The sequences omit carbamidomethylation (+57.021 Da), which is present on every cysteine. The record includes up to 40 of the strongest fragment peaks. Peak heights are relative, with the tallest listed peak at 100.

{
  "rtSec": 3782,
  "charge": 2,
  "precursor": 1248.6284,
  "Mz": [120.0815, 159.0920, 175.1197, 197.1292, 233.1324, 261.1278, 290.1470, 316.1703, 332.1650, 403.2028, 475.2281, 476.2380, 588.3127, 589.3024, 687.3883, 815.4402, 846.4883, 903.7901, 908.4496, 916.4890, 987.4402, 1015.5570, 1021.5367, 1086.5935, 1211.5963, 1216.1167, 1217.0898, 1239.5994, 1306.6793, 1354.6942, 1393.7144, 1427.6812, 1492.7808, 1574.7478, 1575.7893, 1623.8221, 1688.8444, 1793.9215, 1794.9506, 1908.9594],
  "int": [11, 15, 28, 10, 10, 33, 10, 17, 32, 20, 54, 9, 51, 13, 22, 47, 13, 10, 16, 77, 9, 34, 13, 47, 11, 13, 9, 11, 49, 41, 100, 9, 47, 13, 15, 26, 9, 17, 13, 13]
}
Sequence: M(+15.99)LAAWNGLMVSGYAVTGAVLGQDR
Match confidence: 99%
Molecular formula: C109H174N30O33S2
Calculated mass: 2495.2301 Da
Protein match: Spermatogenesis-associated protein 20 (SPATA20, Q8TB22)
Residues: 504-527
Organism: Homo sapiens
Precursor neutral mass: 2495.242 Da
Order not shown by the fragments: M1-L2, W5-N6, G7-L8, G12-Y13, G17-V19, G21-Q22
Peak assignments: 159.09 Imm-W; 175.12 y1; 197.13 b2-CH4SO; 233.13 a2; 261.13 b2; 290.15 y2; 332.17 b3; 403.20 b4; 475.23 y4; 588.31 y5; 815.44 y8; 916.49 y9; 987.44 b9-NH3; 1015.56 y10; 1086.59 y11; 1306.68 y13; 1393.71 y14; 1492.78 y15; 1623.82 y16; 1793.92 y18

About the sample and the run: The specimen is from Homo sapiens. Enzyme: trypsin. Fragmentation | HCD.